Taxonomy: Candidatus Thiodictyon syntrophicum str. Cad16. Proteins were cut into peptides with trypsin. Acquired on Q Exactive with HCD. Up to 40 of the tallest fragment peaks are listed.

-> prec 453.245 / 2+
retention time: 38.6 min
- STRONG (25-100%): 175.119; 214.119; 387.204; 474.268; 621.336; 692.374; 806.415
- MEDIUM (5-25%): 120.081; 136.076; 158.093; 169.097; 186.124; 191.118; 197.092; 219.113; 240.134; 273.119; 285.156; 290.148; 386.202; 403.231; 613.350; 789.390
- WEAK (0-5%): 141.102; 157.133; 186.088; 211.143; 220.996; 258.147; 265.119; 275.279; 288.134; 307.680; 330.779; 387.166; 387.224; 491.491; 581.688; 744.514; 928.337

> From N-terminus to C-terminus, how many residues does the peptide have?
It has 8 residues.

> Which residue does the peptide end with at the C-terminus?
R, that is, arginine.

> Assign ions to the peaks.
* 120.081 = imm(F)
* 158.093 = y1-NH3
* 175.119 = y1
* 186.088 = NA internal
* 186.124 = a2
* 191.118 = AF-CO internal
* 197.092 = b2-NH3
* 214.119 = b2
* 219.113 = AF internal
* 273.119 = y2-NH3
* 285.156 = b3
* 290.148 = y2
* 386.202 = y3-NH3
* 403.231 = y3
* 474.268 = y4
* 621.336 = y5
* 692.374 = y6
* 789.390 = y7-NH3
* 806.415 = y7

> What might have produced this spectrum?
{"VNAFAIDR": "almost certain, 99%"}

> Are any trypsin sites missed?
No site was missed.

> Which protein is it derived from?
Uncharacterized protein (THSYN_13870, A0A2K8UGR7), residues 16 to 23.

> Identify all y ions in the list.
y1, y2, y3, y4, y5, y6 and y7.